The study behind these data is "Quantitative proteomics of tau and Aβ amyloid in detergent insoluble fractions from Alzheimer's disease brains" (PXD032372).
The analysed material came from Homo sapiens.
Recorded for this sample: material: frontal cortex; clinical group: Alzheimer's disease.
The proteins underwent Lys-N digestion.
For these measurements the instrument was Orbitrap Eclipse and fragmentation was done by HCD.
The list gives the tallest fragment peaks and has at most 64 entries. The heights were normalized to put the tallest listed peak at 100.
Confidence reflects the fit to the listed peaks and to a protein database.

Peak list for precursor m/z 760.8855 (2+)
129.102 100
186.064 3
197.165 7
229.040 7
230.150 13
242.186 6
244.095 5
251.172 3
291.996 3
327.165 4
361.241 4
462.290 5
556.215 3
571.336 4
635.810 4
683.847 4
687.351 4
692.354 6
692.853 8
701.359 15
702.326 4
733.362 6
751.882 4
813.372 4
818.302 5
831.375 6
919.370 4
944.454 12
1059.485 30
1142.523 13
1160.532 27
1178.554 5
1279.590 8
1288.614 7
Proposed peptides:
#1 KISEEDELDTKLT	99%
Modifications: none
Formula: C64H109N15O27
Mass error: -3.5 ppm
Matched intensity: 51%
Residues the ladder does not order: K1-I2, S3-D6
Fragment ions: 361.241 y3; 462.290 y4; 1279.590 y11; 242.186 b2; 702.326 b6; 831.375 b7; 944.454 b8; 1059.485 b9; 1160.532 b10; 1288.614 b11; 701.359 b12²⁺; 813.372 b7-H2O; 1142.523 b10-H2O; 635.810 b11-H2O²⁺; 692.354 b12-H2O²⁺; 692.853 b12-NH3²⁺; 751.882 prec-H2O²⁺; 230.150 internal TK